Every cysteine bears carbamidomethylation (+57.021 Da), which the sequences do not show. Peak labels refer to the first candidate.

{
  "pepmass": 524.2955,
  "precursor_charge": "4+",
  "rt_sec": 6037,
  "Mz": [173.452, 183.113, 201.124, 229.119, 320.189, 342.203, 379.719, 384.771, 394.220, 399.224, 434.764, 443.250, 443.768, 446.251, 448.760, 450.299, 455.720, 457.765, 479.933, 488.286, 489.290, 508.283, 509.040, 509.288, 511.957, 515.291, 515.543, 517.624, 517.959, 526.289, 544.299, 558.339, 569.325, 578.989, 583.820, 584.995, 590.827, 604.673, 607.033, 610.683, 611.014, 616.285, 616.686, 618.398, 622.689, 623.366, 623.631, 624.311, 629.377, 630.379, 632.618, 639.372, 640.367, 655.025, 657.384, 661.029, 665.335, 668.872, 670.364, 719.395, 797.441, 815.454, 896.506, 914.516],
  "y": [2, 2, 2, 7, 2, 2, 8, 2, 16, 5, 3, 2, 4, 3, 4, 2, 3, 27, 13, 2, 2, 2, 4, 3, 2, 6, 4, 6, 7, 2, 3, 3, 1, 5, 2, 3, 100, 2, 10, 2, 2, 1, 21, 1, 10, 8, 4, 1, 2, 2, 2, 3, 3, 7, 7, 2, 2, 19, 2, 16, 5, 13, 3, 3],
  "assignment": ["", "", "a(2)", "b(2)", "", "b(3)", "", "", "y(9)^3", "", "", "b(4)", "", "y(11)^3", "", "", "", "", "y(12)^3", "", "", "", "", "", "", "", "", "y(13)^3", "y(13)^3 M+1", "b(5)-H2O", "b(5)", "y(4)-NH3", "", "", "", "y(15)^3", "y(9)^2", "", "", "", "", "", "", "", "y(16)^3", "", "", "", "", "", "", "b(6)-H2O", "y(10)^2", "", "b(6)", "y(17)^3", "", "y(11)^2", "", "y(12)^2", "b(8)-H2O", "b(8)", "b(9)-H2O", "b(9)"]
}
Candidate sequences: {"LDITTLTGVPEEHIK[+43.0058]TRK": "80%", "LDITTLTGVPEEHIKTRK[+43.0058]": "5%"}
Positional isomers that this scan does not fully resolve.
Source protein: NADH dehydrogenase [ubiquinone] iron-sulfur protein 4, mitochondrial (Ndufs4, Q9CXZ1)
Species: Mus musculus
Precursor neutral mass: 2093.153 Da

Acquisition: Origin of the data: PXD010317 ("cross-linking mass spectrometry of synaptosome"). The origin of the sample is Mus musculus. Experimental condition: run type: fraction series; strain: C57BL/6; material: cerebellum; extract: synaptosome fraction; treatment: DSSO cross-linking; fraction: SCX fraction 18. The proteins underwent trypsin digestion. Acquired on LTQ Orbitrap Elite with CID.